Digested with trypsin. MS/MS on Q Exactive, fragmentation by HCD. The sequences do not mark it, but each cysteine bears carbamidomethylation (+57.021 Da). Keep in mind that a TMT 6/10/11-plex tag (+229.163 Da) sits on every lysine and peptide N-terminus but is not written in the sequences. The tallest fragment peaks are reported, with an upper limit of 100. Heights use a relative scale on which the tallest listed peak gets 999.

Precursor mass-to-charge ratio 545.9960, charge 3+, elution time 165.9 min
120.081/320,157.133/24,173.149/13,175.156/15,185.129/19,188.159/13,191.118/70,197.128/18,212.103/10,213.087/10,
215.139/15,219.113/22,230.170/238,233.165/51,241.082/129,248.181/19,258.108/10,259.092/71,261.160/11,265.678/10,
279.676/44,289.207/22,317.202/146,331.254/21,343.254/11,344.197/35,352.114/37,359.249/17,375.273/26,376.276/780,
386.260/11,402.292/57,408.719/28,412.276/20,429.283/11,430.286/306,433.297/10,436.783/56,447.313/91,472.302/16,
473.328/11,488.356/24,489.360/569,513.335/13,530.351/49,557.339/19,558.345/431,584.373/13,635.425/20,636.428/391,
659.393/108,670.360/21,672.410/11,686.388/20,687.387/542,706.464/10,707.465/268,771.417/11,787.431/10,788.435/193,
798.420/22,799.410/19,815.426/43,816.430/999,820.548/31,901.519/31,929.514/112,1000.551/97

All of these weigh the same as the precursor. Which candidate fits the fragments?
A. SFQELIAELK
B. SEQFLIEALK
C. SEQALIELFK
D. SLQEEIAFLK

Answer: D

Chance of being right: 99%
Annotation: 376.276: y1, 489.360: y2, 636.428: y3, 707.465: y4, 820.548: y5, 317.202: b1, 430.286: b2, 558.345: b3, 687.387: b4, 816.430: b5, 929.514: b6, 1000.551: b7, 359.249: y1-NH3, 412.276: b2-H2O, 670.360: b4-NH3, 798.420: b5-H2O, 799.410: b5-NH3, 289.207: a1, 402.292: a2, 530.351: a3, 659.393: a4, 788.435: a5, 901.519: a6, 157.133: IA-CO internal, 185.129: IA internal, 191.118: AF-CO internal, 219.113: AF internal, 233.165: FL-CO internal, 241.082: EE-H2O internal, 258.108: QE internal, 259.092: EE internal, 261.160: FL internal, 120.081: immonium F, 230.170: cleaved tag